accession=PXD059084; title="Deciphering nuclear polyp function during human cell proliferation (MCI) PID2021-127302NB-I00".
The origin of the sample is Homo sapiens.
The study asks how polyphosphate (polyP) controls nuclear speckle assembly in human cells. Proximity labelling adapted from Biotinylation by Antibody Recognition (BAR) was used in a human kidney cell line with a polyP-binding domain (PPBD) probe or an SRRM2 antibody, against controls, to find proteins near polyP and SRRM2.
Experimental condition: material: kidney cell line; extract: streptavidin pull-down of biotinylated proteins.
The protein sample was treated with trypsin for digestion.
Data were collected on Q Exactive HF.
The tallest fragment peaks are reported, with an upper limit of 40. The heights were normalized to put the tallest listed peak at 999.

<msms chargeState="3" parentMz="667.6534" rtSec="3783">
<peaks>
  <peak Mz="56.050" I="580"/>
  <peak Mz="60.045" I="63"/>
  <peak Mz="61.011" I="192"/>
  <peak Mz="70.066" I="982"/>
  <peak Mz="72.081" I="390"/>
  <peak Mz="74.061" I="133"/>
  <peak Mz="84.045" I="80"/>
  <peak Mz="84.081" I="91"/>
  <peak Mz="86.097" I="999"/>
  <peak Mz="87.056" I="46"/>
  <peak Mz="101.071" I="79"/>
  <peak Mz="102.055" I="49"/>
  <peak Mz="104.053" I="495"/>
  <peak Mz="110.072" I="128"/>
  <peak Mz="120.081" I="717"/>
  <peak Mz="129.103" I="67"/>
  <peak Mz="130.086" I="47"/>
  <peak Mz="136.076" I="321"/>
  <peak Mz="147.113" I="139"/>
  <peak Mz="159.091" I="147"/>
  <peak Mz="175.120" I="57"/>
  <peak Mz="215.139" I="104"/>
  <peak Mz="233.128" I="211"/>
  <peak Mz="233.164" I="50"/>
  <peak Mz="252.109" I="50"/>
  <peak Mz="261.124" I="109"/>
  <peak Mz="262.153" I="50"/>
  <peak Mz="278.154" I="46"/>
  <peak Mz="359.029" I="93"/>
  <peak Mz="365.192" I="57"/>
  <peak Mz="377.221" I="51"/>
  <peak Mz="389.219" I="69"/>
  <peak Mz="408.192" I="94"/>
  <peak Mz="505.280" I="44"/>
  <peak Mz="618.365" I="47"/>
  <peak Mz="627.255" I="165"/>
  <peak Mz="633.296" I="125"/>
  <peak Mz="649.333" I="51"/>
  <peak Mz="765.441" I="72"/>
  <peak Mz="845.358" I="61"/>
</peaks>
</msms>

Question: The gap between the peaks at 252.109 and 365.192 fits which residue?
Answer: Spacing 113.083 -> leucine or isoleucine (L/I), residue mass 113.084.

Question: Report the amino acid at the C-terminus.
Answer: Lysine, K.

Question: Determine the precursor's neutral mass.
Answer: The calculation (m/z − 1.00728) × 3 returns 1999.938 Da.

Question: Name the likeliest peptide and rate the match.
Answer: HNIM[Oxidation]DFAMPYFIQVMK
Confidence: very high
Other possibilities: none

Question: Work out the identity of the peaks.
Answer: [(70.066, "imm. P"), (72.081, "imm. V"), (74.061, "y1++"), (84.045, "imm. Q-NH3"), (84.081, "imm. K-NH3"), (86.097, "imm. L/I"), (87.056, "imm. N"), (101.071, "imm. Q"), (104.053, "imm. M"), (110.072, "imm. H"), (120.081, "imm. F"), (129.103, "y1-H2O+"), (130.086, "y1-NH3+"), (136.076, "imm. Y"), (147.113, "y1+"), (252.109, "b2+"), (261.124, "y2-NH3+"), (278.154, "y2+"), (365.192, "b3+"), (377.221, "y3+"), (389.219, "int. FIQ"), (408.192, "int. PYF"), (505.280, "y4+"), (618.365, "y5+"), (627.255, "b5+"), (649.333, "int. PYFIQ"), (765.441, "y6+"), (845.358, "b7+")]

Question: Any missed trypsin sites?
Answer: Count: 0.

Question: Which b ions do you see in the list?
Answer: b2, b3, b5 and b7.

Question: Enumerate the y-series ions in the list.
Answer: y1, y2, y3, y4, y5 and y6.

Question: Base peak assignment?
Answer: m/z 86.097 is imm. L/I: the immonium ion of leucine or isoleucine.